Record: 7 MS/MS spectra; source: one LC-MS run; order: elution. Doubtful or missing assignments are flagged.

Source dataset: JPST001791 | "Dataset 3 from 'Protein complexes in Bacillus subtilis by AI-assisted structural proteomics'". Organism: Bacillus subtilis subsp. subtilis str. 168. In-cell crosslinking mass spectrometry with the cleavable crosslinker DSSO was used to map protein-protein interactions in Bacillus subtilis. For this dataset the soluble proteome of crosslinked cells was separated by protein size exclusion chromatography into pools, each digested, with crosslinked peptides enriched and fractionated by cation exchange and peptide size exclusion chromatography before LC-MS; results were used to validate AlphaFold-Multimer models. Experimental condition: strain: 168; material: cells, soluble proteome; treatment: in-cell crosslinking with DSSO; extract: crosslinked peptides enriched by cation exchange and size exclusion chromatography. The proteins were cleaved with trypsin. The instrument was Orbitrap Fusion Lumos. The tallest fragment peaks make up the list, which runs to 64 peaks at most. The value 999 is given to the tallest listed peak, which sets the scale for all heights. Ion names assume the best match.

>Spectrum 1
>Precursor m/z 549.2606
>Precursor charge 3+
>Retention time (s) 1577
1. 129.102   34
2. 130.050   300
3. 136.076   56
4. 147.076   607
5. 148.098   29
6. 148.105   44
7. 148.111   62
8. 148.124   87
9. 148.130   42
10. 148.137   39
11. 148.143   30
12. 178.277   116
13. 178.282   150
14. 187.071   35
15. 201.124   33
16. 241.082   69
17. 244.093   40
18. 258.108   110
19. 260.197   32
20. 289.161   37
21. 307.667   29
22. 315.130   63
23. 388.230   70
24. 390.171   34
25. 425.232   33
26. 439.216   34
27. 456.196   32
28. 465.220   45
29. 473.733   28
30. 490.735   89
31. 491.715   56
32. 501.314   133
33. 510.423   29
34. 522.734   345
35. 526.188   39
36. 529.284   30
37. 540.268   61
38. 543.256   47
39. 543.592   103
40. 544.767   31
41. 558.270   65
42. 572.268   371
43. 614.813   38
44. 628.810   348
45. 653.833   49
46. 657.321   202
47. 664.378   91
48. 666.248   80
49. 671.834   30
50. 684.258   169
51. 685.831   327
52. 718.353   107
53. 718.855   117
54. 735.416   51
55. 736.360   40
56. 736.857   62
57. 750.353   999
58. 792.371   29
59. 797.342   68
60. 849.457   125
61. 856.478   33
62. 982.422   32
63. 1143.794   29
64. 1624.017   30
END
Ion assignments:
  147.076 y1 +Q
  792.371 b6
  465.220 b7 2+ +H
  522.734 b8 2+ +D
  572.268 b9 2+ +V
  628.810 b10 2+ +L
  657.321 b11 2+ +G
  685.831 b12 2+ +G
  750.353 b13 2+ +E
  130.050 y1-NH3
  258.108 y2-H2O
  315.130 y3-H2O
  543.256 precursor-H2O 3+
  187.071 internal GE
  244.093 internal GGE
Proposed peptide: RM[Oxidation]LM[Oxidation]LDHDVLGGEQ (confident)
Molecular formula: C67H112N20O24S2
Mass error: -0.0 ppm
From protein: N-acetyl-alpha-D-glucosaminyl L-malate deacetylase 1 (bshB1, P42981)
Residues: 223-236
Species: Bacillus subtilis
Order not shown by the fragments: R1-D6
Apparently also in the isolation window: HESGDASINAYLVNR (3+, m/z 549.27): y2 289.161, y3 388.230, y4 501.314, b5 526.188, y5 664.378, b7 684.258, y6 735.416, b8 797.342, y7 849.457, b10 982.422

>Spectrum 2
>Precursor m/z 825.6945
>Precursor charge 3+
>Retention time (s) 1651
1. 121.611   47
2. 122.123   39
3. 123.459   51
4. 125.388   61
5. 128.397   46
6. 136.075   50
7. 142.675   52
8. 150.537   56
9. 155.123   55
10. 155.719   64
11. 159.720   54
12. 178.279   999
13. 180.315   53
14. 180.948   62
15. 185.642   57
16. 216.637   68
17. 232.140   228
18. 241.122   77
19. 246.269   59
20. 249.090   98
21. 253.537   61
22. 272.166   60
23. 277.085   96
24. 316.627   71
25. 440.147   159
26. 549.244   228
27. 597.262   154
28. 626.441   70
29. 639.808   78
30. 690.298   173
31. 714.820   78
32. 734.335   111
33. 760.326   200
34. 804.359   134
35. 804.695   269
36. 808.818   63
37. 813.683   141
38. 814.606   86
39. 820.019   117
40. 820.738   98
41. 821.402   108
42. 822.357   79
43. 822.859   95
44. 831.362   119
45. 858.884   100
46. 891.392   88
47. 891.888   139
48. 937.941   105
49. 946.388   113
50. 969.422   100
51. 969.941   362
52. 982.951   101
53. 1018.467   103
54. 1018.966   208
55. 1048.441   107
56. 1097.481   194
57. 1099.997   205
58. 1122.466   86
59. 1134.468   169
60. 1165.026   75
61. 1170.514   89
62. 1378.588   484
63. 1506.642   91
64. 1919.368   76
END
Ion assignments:
  232.140 y2 +GR
  597.262 y5 +SYD
  760.326 y6 +Y
  831.362 y7 +A
  946.388 y8 +D
  1134.468 y10 +ST
  1378.588 y12 +PF
  1506.642 y13 +Q
  822.357 y14 2+ +H
  982.951 y17 2+ +AIH
  1018.467 y18 2+ +A
  1099.997 y19 2+ +Y
  277.085 b2 +M[Oxidation]E
  440.147 b3 +Y
  969.422 b8
  1097.481 b9 +Q
  549.244 b9 2+
  714.820 b12 2+ +PFS
  822.859 b14 2+ +TD
  1122.466 b19 2+
  249.090 a2
  804.359 precursor-CH4SO 3+
  820.019 precursor-NH3 3+
  136.075 imm. Y
  804.695 precursor-CH4SO 3+ M+1
  1018.966 y18 2+ M+1
Proposed peptide: M[Oxidation]EYAAIHHQPFSTDAYSYDGR (confident)
Molecular formula: C109H151N29O36S
Mass error: +0.8 ppm
Order not shown by the fragments: M1-E2, A5-H7, P10-F11, S17-D19, G20-R21

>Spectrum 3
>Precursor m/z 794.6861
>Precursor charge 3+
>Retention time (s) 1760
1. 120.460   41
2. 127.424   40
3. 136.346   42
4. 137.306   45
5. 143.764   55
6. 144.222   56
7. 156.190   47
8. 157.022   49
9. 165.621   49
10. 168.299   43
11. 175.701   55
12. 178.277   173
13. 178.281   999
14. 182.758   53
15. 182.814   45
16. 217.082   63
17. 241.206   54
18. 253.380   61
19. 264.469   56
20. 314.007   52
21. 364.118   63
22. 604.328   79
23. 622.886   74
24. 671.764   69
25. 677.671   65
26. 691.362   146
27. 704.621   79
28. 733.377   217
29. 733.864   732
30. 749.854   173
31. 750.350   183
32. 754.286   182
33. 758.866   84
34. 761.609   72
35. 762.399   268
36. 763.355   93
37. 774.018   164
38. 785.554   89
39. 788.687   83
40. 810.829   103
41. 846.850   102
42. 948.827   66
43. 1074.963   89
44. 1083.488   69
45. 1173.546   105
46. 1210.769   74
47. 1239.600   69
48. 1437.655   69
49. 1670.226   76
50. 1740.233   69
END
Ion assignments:
  604.328 y5
  691.362 y6 +S
  762.399 y7 +A
  1083.488 y19 2+
  217.082 b2 +SE
  364.118 b3 +M[Oxidation]
  754.286 b13 2+
  810.829 b14 2+ +I
  1074.963 b19 2+
  671.764 b12-H2O 2+
  788.687 precursor-H2O 3+
Proposed peptide: SEM[Oxidation]TAEHNEVDTM[Oxidation]IASLEQSK (probable)
Molecular formula: C95H156N26O41S2
Mass error: +0.1 ppm
From protein: Putative endonuclease MutS2 (mutSB, P94545)
Residues: 510-530
Species: Bacillus subtilis
Order not shown by the fragments: S1-E2, T4-M13, L17-Q19, S20-K21

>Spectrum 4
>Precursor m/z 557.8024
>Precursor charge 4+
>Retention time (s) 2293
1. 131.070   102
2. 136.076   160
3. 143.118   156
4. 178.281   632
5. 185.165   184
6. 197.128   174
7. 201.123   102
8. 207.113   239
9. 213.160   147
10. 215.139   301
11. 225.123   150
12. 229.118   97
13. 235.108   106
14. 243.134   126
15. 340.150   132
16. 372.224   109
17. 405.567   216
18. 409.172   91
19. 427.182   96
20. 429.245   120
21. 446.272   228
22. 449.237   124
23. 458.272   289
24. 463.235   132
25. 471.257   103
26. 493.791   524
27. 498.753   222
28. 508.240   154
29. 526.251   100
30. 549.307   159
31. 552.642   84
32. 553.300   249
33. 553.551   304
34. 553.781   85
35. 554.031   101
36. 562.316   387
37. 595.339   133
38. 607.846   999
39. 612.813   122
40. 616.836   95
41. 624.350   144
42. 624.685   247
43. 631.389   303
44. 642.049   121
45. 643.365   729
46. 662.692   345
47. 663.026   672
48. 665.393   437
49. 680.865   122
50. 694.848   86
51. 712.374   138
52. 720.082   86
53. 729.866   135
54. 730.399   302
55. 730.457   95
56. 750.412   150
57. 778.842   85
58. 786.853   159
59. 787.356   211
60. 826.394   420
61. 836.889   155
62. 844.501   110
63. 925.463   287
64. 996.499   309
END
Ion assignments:
  631.389 y5
  730.457 y6 +V
  844.501 y7 +N
  458.272 y8 2+ +A
  493.791 y9 2+ +A
  607.846 y11 2+ +VE
  405.567 y11 3+
  643.365 y12 2+ +A
  429.245 y12 3+
  750.412 y14 2+ +DV
  562.316 y16 3+ +GK
  595.339 y17 3+ +V
  624.350 y18 3+ +S
  662.692 y19 3+ +D
  243.134 b2 +EL
  549.307 y10-H2O 2+
  225.123 b2-H2O
  340.150 b3-H2O
  427.182 b4-H2O
  526.251 b5-H2O
  826.394 b8-H2O
  925.463 b9-H2O
  463.235 b9-H2O 2+
  996.499 b10-H2O
  498.753 b10-H2O 2+
  612.813 b12-H2O 2+
  215.139 a2
  553.300 precursor-H2O 4+
  553.551 precursor-NH3 4+
  201.123 internal LD-CO
  229.118 internal LD
  372.224 internal SVGK
  624.685 y18 3+ M+1
  663.026 y19 3+ M+1
Proposed peptide: ELDSVGKDVAVEAANVSQIRK (confident)
Molecular formula: C94H162N28O34
Mass error: -0.1 ppm
From protein: DNA repair protein RecN (recN, P17894)
Residues: 350-370
Species: Bacillus subtilis
Order not shown by the fragments: E1-L2, G6-K7, D8-V9, V11-E12, S17-K21

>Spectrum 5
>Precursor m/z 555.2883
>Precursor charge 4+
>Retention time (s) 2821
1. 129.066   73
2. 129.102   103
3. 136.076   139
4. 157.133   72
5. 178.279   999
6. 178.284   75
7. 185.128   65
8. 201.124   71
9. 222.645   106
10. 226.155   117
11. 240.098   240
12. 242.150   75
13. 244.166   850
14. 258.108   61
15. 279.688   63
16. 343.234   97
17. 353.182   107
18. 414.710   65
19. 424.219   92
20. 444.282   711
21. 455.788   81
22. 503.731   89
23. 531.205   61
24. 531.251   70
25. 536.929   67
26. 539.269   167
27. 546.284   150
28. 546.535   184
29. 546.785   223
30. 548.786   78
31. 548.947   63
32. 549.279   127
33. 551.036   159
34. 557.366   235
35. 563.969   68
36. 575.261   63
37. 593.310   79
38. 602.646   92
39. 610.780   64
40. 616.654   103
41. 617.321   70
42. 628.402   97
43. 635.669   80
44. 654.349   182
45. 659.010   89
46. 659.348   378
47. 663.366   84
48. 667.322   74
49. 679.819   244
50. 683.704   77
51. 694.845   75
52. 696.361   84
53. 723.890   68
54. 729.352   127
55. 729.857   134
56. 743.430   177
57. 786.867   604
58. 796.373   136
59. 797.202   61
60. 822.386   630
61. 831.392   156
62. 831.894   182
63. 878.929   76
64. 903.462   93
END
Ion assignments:
  244.166 y2 +PK
  343.234 y3 +V
  444.282 y4 +T
  222.645 y4 2+
  557.366 y5 +L
  628.402 y6 +A
  743.430 y7 +D
  616.654 y16 3+
  654.349 y17 3+ +L
  258.108 b2 +EQ
  831.392 b14 2+
  129.102 y1-H2O
  226.155 y2-H2O
  240.098 b2-H2O
  353.182 b3-H2O
  424.219 b4-H2O
  679.819 b11-H2O 2+
  729.352 b12-H2O 2+
  786.867 b13-H2O 2+
  822.386 b14-H2O 2+
  878.929 b15-H2O 2+
  551.036 precursor-NH3 4+
  157.133 internal LA-CO
  185.128 internal LA
  201.124 internal TV
  242.150 internal QL
  729.857 b12-H2O 2+ M+1
  831.894 b14 2+ M+1
Proposed peptide: EQLALHFPHC[+71.0371]EVDALTVPK (probable)
From protein: Homoserine kinase (thrB, P04948)
Residues: 275-293
Species: Bacillus subtilis

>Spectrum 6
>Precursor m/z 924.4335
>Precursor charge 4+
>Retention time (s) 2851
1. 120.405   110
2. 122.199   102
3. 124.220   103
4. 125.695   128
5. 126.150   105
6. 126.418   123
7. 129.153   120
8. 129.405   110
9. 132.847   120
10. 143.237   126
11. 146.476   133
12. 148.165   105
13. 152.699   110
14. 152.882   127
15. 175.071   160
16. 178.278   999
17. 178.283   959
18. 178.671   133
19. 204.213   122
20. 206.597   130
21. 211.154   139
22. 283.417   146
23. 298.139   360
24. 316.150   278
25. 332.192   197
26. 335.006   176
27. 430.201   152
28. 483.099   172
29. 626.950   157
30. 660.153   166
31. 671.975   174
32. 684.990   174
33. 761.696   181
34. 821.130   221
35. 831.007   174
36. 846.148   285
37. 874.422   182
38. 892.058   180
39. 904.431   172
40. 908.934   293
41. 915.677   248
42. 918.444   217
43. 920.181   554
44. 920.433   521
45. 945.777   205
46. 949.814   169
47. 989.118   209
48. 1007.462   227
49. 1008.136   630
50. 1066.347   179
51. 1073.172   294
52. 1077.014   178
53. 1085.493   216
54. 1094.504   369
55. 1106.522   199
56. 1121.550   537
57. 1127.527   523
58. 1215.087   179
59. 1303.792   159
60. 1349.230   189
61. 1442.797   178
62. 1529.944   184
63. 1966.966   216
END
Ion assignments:
  332.192 y3 +GQK
  1121.550 y10
  1077.014 y20 2+
  1007.462 y29 3+
  316.150 b3 +DSL
  1106.522 b21 2+
  761.696 b22 3+ +A
  918.444 y8-NH3
  298.139 b3-H2O
  175.071 a2
  920.181 precursor-NH3 4+
  920.433 precursor-NH3 4+ M+1
Proposed peptide: DSLVM[+15.9949]LGEHVTTDAGTGC[+71.0371]VHTAPGHGEDDFIIGQK (possible)

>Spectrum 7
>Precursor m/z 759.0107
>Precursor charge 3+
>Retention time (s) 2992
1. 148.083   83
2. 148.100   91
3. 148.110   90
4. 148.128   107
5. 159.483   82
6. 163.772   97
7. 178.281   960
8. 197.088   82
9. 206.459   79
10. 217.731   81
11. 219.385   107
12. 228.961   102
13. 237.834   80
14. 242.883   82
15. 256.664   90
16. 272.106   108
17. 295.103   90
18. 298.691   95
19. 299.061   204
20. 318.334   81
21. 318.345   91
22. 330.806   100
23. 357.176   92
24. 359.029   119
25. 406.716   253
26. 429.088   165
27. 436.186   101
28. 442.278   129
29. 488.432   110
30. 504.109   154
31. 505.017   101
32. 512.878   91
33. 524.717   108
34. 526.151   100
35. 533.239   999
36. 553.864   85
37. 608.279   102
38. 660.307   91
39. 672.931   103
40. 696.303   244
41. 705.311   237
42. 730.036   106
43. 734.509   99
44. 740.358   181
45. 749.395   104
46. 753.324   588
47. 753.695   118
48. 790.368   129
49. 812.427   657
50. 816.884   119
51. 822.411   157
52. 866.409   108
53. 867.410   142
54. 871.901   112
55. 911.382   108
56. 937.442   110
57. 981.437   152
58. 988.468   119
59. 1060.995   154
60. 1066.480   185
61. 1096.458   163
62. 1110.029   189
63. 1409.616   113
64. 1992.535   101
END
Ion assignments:
  436.186 y3 +C[+71.0371]DK
  533.239 y4 +P
  696.303 y5 +Y
  753.324 y6 +G
  866.409 y7 +L
  981.437 y8 +D
  1096.458 y9 +D
  608.279 b5
  822.411 b7 +LT
  937.442 b8 +D
  1066.480 b9 +E
  1409.616 b12 +LDD
  705.311 b12 2+
  790.368 b14 2+ +LG
  871.901 b15 2+ +Y
Proposed peptide: EHVNQLTDELDDLGYPC[+71.0371]DK (probable)
From protein: ATP-dependent RNA helicase DbpA (dbpA, P42305)
Residues: 251-269
Species: Bacillus subtilis